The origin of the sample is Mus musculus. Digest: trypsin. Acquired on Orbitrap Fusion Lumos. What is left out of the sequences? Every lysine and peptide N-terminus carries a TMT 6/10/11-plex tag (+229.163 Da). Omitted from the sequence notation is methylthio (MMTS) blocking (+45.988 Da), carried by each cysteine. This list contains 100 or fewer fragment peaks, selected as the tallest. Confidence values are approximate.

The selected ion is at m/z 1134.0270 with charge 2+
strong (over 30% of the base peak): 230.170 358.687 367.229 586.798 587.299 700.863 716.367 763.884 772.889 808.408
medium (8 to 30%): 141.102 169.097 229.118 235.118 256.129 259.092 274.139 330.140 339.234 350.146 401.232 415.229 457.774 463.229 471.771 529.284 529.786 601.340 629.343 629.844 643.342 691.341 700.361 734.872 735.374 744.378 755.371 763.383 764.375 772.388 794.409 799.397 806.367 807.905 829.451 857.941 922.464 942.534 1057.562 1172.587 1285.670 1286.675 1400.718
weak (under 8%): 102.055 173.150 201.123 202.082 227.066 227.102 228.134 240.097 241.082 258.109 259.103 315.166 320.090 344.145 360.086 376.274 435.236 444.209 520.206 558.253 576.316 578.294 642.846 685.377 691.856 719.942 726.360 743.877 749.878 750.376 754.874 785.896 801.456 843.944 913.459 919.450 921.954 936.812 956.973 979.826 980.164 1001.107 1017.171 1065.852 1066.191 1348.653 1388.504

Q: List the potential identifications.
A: HPHDIIDDINSWCSGVPS 0.99

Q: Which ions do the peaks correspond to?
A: 367.229 [b1], 716.367 [b4], 230.170 [cleaved tag], 1172.587 [b8], 829.451 [b5], 643.342 [b9 2+], 700.361 [b10 2+], 735.374 [b11-H2O 2+ iso1], 942.534 [b6], 1057.562 [b7], 339.234 [a1], 734.872 [b11-H2O 2+], 601.340 [b3], 1286.675 [b9 iso1], 691.341 [internal PHDIID], 350.146 [internal PHD], 1285.670 [b9], 463.229 [internal PHDI], 743.877 [b11 2+], 344.145 [internal IDD], 576.316 [internal PHDII], 315.166 [internal INS], 801.456 [a5]

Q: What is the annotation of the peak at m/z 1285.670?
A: Ion: b9. m/z: 1285.670. Corresponds to the first 9 residues (HPHDIIDDI), charge 1+.

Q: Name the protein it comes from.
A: Large ribosomal subunit protein uL11 (Rpl12, Q8C2K0), residues 147 to 164.

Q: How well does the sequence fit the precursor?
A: m/z (calc) = 1134.0248; error = +2.0 ppm.